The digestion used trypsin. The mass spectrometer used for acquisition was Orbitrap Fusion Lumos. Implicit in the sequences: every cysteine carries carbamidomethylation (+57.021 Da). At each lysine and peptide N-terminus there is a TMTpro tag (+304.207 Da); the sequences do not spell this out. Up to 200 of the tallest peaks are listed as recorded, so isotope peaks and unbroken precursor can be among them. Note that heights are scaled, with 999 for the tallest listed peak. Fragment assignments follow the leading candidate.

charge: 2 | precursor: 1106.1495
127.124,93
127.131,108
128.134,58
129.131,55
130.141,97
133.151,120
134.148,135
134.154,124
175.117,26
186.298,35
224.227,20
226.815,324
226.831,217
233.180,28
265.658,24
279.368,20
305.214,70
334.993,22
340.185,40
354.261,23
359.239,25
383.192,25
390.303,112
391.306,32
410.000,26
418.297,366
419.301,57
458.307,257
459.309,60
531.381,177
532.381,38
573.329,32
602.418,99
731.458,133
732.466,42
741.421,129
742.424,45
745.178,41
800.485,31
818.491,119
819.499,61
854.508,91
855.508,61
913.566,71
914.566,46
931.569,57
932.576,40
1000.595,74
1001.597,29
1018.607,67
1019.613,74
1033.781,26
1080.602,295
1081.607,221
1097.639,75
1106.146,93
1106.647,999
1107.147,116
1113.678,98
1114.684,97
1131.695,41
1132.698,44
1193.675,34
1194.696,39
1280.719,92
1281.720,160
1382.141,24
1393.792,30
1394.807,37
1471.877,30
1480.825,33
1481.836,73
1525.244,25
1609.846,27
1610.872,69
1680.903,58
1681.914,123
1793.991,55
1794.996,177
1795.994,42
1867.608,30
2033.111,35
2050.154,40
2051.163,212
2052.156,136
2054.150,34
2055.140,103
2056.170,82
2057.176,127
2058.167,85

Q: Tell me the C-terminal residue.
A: Arginine, written R.

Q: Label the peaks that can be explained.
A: 175.117 y1 +R, 359.239 y3 +LA, 458.307 y4 +V, 573.329 y5 +D, 741.421 y7 +PA, 854.508 y8 +I, 1080.602 y10 +PE, 1193.675 y11 +L, 1280.719 y12 +S, 1393.792 y13 +I, 1480.825 y14 +S, 1680.903 y16 +AE, 1793.991 y17 +I, 418.297 b1 +I, 531.381 b2 +I, 602.418 b3 +A, 731.458 b4 +E, 818.491 b5 +S, 931.569 b6 +I, 1018.607 b7 +S, 1131.695 b8 +L, 800.485 b5-H2O, 913.566 b6-H2O, 1000.595 b7-H2O, 1113.678 b8-H2O, 390.303 a1, 1097.639 p-NH3++, 1106.146 p++, 340.185 internal-LPE, 383.192 internal-PADV, 305.214 intact tag, 127.124 reporter ion, 127.131 reporter ion, 128.134 reporter ion, 129.131 reporter ion, 130.141 reporter ion, 133.151 reporter ion, 134.148 reporter ion, 134.154 reporter ion, 391.306 a1 M+1, 419.301 b1 M+1, 459.309 y4 M+1, 532.381 b2 M+1, 732.466 b4 M+1, 742.424 y7 M+1, 819.499 b5 M+1, 855.508 y8 M+1, 914.566 b6-H2O M+1, 932.576 b6 M+1, 1001.597 b7-H2O M+1, 1019.613 b7 M+1, 1081.607 y10 M+1, 1114.684 b8-H2O M+1, 1132.698 b8 M+1, 1394.807 y13 M+1

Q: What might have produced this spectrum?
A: IIAESISLPEIPADVLAR, near certain

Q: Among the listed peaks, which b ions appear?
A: b1, b2, b3, b4, b5, b6, b7 and b8.

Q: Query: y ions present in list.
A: y1, y3, y4, y5, y7, y8, y10, y11, y12, y13, y14, y16 and y17.